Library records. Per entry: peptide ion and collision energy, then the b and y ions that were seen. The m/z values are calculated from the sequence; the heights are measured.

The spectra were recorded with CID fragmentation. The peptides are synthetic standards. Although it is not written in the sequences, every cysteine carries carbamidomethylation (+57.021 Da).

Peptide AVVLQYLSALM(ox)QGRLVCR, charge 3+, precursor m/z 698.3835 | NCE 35
'270.181': 10 [b3+]
'380.716': 2 [y6++]
'383.265': 7 [b4+]
'444.745': 4 [y7++]
'511.324': 7 [b5+]
'518.263': 11 [y8++]
'547.302': 2 [y4+]
'574.805': 8 [y9++]
'610.324': 21 [y10++]
'653.840': 45 [y11++]
'674.387': 10 [b6+]
'710.382': 37 [y12++]
'760.425': 2 [y6+]
'787.471': 7 [b7+]
'791.913': 82 [y13++]
'855.943': 98 [y14++]
'874.503': 4 [b8+]
'880.000': 2 [b16++]
'912.485': 94 [y15++]
'945.540': 2 [b9+]
'962.019': 100 [y16++]
'1058.625': 2 [b10+]

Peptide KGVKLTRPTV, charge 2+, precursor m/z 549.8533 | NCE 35
'186.124': 2 [b2+]
'219.134': 2 [y2+]
'285.192': 12 [b3+]
'316.187': 11 [y3+]
'343.713': 1 [y6++]
'392.264': 3 [b7++]
'407.761': 22 [y7++]
'413.287': 19 [b4+]
'440.790': 4 [b8++]
'457.295': 10 [y8++]
'472.288': 13 [y4+]
'485.806': 96 [y9++]
'491.314': 54 [b9++]
'526.371': 17 [b5+]
'573.336': 62 [y5+]
'627.419': 3 [b6+]
'686.420': 100 [y6+]
'783.520': 18 [b7+]
'814.515': 48 [y7+]
'913.583': 22 [y8+]
'970.604': 45 [y9+]
'981.620': 2 [b9+]

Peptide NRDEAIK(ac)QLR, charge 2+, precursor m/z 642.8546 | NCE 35
'271.151': 31 [b2+]
'288.203': 7 [y2+]
'386.178': 54 [b3+]
'416.262': 28 [y3+]
'435.227': 5 [b7++]
'499.257': 14 [b8++]
'507.783': 2 [y8++]
'515.221': 57 [b4+]
'555.799': 4 [b9++]
'586.367': 76 [y4+]
'699.451': 88 [y5+]
'770.488': 100 [y6+]
'869.448': 38 [b7+]
'899.531': 87 [y7+]
'997.506': 47 [b8+]
'1014.558': 86 [y8+]
'1110.590': 42 [b9+]

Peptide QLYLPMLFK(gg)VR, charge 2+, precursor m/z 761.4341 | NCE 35
'242.150': 4 [b2+]
'274.187': 6 [y2+]
'405.213': 21 [b3+]
'454.263': 3 [y6++]
'502.789': 32 [y7++]
'516.325': 13 [y3+]
'518.297': 16 [b4+]
'559.331': 6 [y8++]
'615.350': 1 [b5+]
'640.863': 9 [y9++]
'663.394': 16 [y4+]
'697.405': 5 [y10++]
'746.391': 6 [b6+]
'776.478': 8 [y5+]
'859.475': 3 [b7+]
'907.518': 3 [y6+]
'1004.571': 100 [y7+]
'1006.543': 3 [b8+]
'1117.655': 13 [y8+]
'1280.718': 12 [y9+]
'1347.749': 3 [b10+]
'1393.802': 2 [y10+]